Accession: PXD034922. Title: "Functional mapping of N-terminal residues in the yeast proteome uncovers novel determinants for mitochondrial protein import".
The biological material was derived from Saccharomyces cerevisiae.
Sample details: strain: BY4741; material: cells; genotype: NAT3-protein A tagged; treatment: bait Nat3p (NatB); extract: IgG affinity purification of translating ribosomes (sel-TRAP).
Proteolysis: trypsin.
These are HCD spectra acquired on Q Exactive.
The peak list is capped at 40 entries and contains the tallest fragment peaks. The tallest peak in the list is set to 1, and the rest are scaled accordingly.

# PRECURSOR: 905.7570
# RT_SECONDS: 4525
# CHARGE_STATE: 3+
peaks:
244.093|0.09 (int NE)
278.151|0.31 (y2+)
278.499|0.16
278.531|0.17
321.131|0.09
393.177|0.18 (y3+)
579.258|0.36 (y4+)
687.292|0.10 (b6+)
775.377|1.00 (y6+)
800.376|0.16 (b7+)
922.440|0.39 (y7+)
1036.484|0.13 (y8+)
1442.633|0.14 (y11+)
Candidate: INEDTNLVSSSLYDQNFPVWDMK
How sure: fairly high, 90%
Runners-up: nothing close
Mods: none; Mass error: -1.6 ppm; Organism: Saccharomyces cerevisiae; Neutral mass: 2714.249 Da; Order not fixed by the main ion series: I1-N6, V8-L12, Y13-Q15, P18-V19, M22-K23